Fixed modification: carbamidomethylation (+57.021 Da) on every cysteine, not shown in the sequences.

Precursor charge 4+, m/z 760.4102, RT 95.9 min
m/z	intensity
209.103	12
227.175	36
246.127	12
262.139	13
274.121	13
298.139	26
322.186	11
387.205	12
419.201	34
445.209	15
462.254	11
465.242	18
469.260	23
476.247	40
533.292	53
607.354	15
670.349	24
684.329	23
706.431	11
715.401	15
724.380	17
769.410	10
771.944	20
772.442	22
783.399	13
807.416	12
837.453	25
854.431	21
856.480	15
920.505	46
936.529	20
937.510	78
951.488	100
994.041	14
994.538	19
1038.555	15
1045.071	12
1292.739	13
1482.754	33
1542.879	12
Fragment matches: none
Leading candidate: none found
Neutral mass: 3037.612 Da

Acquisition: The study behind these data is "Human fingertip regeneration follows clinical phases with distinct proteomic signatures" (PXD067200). Taxonomy: Homo sapiens. Sample details: material: wound fluid; clinical group: fingertip amputation wound; treatment: silicone finger cap. Digestion enzyme: trypsin. Acquisition was done on Q Exactive HF.